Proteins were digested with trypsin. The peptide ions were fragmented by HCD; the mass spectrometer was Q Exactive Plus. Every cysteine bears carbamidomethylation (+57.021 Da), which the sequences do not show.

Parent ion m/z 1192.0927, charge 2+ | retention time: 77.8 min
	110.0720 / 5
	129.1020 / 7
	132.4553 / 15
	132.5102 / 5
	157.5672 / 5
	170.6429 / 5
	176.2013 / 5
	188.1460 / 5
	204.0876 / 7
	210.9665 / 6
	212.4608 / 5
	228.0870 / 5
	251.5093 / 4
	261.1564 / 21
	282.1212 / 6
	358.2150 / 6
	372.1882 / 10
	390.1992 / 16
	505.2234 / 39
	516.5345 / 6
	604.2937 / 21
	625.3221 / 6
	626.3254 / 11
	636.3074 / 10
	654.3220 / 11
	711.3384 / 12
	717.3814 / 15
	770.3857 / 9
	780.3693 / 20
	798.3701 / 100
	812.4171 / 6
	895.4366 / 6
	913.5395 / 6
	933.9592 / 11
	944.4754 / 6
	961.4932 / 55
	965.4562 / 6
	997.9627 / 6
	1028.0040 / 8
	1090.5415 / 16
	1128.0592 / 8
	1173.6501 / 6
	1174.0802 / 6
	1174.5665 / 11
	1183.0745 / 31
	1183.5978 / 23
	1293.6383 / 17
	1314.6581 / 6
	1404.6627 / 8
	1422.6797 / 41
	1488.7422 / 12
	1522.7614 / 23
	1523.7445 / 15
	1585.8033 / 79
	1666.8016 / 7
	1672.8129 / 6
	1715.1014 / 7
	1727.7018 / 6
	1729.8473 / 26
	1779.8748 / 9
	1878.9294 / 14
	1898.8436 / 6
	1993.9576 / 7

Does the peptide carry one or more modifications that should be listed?
None to report.

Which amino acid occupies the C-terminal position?
K = lysine.

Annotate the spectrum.
y2 at 261.16 | y3 at 390.20 | y4 at 505.22 | y5 at 604.29 | y6 at 717.38 | y8 at 961.49 | y9 at 1090.54 | y13 at 1488.74 | y14 at 1585.80 | y15 at 1672.81 | y16 at 1729.85 | y17++ at 933.96 | y19++ at 1028.00 | y21++ at 1128.06 | b7 at 654.32 | b8 at 711.34 | b9 at 798.37 | b10 at 895.44 | b14 at 1293.64 | b15 at 1422.68 | b17 at 1666.80 | b18 at 1779.87 | b19 at 1878.93 | b20 at 1993.96 | y1-H2O at 129.10 | y3-H2O at 372.19 | y8-NH3 at 944.48 | b7-H2O at 636.31 | b9-H2O at 780.37 | b15-H2O at 1404.66 | a7 at 626.33 | p-H2O++ at 1183.07 | p-NH3++ at 1183.60 | SHG internal at 282.12 | immonium H at 110.07

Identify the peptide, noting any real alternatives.
GASLTSHGSPPSTIEPFLVDENK - 99%

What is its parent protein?
AMP-activated protein kinase glycogen-binding domain-containing protein (Mp_1g06650, A0AAF6AM98), residues 307 to 329.